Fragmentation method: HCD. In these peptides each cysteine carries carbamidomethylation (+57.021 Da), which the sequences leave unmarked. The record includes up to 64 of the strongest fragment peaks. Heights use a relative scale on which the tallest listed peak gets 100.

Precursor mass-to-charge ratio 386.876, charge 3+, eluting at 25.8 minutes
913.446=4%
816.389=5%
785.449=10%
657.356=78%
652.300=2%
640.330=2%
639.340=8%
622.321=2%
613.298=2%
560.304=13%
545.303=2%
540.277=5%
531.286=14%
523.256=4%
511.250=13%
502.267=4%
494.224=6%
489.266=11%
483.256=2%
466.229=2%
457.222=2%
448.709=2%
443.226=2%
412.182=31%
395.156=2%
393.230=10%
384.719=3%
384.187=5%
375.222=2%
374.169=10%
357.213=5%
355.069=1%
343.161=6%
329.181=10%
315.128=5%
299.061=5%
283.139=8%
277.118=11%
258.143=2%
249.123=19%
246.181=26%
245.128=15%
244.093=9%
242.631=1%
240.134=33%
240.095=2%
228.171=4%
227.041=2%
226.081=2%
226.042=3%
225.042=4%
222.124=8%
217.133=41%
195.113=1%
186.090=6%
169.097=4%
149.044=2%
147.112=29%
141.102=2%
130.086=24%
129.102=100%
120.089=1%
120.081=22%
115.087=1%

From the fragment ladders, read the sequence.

A neutral mass of 1157.606 Da follows from the precursor at m/z 386.876 with charge 3+.

y series | from C-terminus | start H2O + H+ (19.018):
y1 147.112: +128.094 = K
y2 246.181: +99.069 = V
y3 375.222: +129.041 = tentatively E
y4 489.266: +114.044 = N
y5 560.304: +71.038 = A
y6 657.356: +97.052 = P
y7 785.449: +128.093 = K
End of the y ladder to MH+: 373.16 = a stretch of undetermined residues

Here is the b series, read from the N-terminus and starting from a proton (1.007):
b2 245.128: +244.121 = a gap (could be F + P, or L/I + M, in either order)
b3 374.169: +129.041 = E
b4 502.267: +128.098 = K
b(n) 913.446: +411.179 = a stretch of undetermined residues
Last b ion to MH+ minus water: 227.16 = a gap (could be A + R, or K + V, in either order)

Partial sequence: [gap 244.121]EKPAN[gap 129.041]VK.

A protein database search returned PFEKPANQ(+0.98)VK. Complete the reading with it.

244.121: PF, 244.121 by calculation
129.041: Q(+0.98), 129.043 by calculation
The whole peptide comes to 1157.608 Da, against 1157.606 measured.

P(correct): 0.90
Also possible: PFEKPAN(+0.98)QVK (confidence 0.05)
Peak assignments for the first candidate: 147.112: y1, 246.181: y2, 375.222: y3, 489.266: y4, 560.304: y5, 657.356: y6, 329.181: y6^2+, 785.449: y7, 393.230: y7^2+, 531.286: y9^2+, 245.128: b2, 374.169: b3, 502.267: b4, 913.446: b8, 457.222: b8^2+, 129.102: y1-H2O, 130.086: y1-NH3, 228.171: y2-H2O, 357.213: y3-H2O, 640.330: y6-NH3, 384.719: y7-NH3^2+, 242.631: b4-H2O^2+, 384.187: b7-NH3^2+, 448.709: b8-NH3^2+, 217.133: a2, 141.102: internal PA-CO, 169.097: internal PA, 240.134: internal EK-H2O, 244.093: internal NQ(+0.98), 249.123: internal FE-CO, 258.143: internal EK, 277.118: internal FE, 283.139: internal PAN, 315.128: internal ANQ(+0.98), 343.161: internal NQ(+0.98)V, 412.182: internal PANQ(+0.98), 511.250: internal PANQ(+0.98)V, 120.081: imm(F)